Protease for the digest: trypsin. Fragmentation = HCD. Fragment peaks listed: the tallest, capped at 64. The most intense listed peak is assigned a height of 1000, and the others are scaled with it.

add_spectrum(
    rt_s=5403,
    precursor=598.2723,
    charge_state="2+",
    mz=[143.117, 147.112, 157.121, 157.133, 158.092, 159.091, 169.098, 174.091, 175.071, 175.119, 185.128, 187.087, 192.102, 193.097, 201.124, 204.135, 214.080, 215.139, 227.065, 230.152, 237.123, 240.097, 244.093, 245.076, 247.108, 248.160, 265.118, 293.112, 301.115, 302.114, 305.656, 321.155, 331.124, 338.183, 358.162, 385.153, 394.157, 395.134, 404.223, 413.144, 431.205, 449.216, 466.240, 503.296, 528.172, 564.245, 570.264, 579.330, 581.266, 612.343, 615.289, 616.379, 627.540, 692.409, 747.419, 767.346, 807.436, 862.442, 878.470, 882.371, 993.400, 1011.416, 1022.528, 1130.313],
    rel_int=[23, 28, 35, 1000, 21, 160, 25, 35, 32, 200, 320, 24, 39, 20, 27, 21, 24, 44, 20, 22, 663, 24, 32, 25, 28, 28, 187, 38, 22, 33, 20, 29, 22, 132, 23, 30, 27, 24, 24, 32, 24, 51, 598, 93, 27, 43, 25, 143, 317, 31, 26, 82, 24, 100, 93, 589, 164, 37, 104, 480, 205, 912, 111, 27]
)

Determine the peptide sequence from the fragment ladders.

A neutral mass of 1194.530 Da follows from the precursor at m/z 598.2723 with charge 2+.

y ions, from the C-terminus, starting at water plus a proton (19.018):
y1 175.119: +156.101 = R
y2 338.183: +163.064 = Y
y3 466.240: +128.057 = Q
y4 581.266: +115.026 = D
y5 767.346: +186.080 = W
y6 882.371: +115.025 = D
y7 1011.416: +129.045 = E
Going from the last y ion to the whole peptide (MH+): 184.12 = possibly A + L/I

Combined: <184.12>EDWDQYR. These steps give only the mass of each gap.

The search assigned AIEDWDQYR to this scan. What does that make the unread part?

- AI: calculated 184.121, observed 184.12
Calculated mass 1194.531 Da; observed 1194.530 Da.

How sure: 0.99
Peak annotations: a2 (157.133), y1-NH3 (158.092), immonium W (159.091), y1 (175.119), b2 (185.128), internal ED-H2O (227.065), internal DQ (244.093), internal ED (245.076), internal DW (302.114), y2-NH3 (321.155), y2 (338.183), internal IED (358.162), y3-NH3 (449.216), y3 (466.240), y4-NH3 (564.245), y4 (581.266), y5 (767.346), y6 (882.371), y7-H2O (993.400), y7 (1011.416)